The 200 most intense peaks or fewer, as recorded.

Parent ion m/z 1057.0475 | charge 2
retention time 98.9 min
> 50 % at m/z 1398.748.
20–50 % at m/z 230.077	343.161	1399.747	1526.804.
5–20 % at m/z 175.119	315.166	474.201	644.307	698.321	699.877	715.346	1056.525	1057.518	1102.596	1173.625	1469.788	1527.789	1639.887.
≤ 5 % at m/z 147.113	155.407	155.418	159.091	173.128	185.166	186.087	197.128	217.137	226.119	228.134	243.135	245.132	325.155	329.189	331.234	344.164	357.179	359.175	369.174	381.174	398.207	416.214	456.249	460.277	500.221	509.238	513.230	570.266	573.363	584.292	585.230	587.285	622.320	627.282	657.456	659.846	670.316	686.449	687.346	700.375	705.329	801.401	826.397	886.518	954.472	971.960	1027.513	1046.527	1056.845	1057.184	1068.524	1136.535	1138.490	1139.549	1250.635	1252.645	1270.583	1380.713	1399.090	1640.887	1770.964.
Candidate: DNLMLGAPQATDAEILEALK, 0.99
PTMs: none
Mass error: +1.5 ppm
Share of listed intensity explained: 72%
Bonds covered: 14 of 19
Protein: ABC transporter related protein (Pden_2413, A1B4Q7)
Species: Paracoccus denitrificans
Measured neutral mass: 2112.080 Da
Annotation: 147.113 = y1 | 331.234 = y3 | 460.277 = y4 | 573.363 = y5 | 686.449 = y6 | 886.518 = y8 | 1102.596 = y10 | 1173.625 = y11 | 1398.748 = y13 | 699.877 = y13^2+ | 1469.788 = y14 | 1526.804 = y15 | 1639.887 = y16 | 230.077 = b2 | 343.161 = b3 | 474.201 = b4 | 587.285 = b5 | 644.307 = b6 | 715.346 = b7 | 627.282 = b6-NH3 | 698.321 = b7-NH3 | 315.166 = a3 | 687.346 = a7 | 217.137 = internal-LM-CO | 226.119 = internal-PQ | 228.134 = internal-NL | 243.135 = internal-EI | 245.132 = internal-LM | 359.175 = internal-NLM | 398.207 = internal-PQAT | 513.230 = internal-PQATD | 344.164 = b3 iso1 | 700.375 = y13^2+ iso1 | 1399.747 = y13 iso1 | 1640.887 = y16 iso1

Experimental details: Biological source: Paracoccus denitrificans SD1. Conditions of this sample: material: cells. Digestion was done with trypsin. Run on Orbitrap Exploris 480, fragmented with HCD.